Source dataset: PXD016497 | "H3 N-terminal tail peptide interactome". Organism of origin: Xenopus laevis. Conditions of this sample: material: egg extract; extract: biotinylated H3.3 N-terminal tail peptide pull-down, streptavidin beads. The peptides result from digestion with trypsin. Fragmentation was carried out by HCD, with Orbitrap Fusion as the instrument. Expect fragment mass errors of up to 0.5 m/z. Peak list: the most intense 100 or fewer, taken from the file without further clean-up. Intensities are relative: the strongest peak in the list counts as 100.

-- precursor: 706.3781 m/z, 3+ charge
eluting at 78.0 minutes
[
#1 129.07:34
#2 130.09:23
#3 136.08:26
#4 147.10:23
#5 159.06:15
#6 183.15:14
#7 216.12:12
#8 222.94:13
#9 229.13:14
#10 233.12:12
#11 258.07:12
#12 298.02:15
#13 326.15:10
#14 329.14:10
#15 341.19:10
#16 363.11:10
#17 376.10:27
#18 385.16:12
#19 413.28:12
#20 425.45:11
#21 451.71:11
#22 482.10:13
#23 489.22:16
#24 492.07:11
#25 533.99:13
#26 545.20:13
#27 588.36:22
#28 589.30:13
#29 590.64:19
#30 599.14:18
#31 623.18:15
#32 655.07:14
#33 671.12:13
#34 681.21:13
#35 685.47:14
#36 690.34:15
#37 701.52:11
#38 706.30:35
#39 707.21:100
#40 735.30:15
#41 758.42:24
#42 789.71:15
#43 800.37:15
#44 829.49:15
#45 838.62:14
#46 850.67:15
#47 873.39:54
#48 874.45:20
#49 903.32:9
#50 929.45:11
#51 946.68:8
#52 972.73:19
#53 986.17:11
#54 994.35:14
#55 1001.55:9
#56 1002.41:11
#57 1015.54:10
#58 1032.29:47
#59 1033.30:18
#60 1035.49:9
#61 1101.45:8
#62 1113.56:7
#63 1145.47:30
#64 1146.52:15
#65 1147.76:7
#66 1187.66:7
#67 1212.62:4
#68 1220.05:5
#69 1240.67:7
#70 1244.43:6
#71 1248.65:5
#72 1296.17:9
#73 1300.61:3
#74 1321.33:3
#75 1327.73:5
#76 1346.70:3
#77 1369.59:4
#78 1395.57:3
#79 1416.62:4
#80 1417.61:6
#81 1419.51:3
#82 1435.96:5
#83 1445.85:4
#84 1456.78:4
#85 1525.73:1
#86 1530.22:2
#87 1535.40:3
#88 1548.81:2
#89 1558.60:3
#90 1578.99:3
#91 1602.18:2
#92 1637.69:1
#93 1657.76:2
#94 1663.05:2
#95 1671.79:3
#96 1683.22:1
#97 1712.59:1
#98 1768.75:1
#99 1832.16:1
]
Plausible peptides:
1) KLGGTIDDCELVDGLVLTQK - very strong, 99%
Modified residues: none
Chemical formula: C91H157N23O32S
Calculated mass: 2116.1086 Da
Intensity explained: 37%
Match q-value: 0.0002
Measured neutral mass: 2116.112 Da
Residues whose order the peaks leave open: K1-T5, I6-D7, T18-Q19
Annotation: 873.39: y8; 1032.29: b10; 129.07: y1-H2O; 1145.47: b11; 376.10: y3; 758.42: y7; 147.10: y1; 588.36: y5; 874.45: y8 13C; 1033.30: b10 13C; 489.22: y4; 623.18: b12++; 800.37: b8; 1146.52: b11 13C; 229.13: b5++; 685.47: b7; 258.07: y2-NH3; 701.52: y6; 929.45: y18-H2O++; 986.17: b19++ or y19-H2O++; 903.32: b9; 1244.43: b12; 1416.62: b14; 1300.61: y12-NH3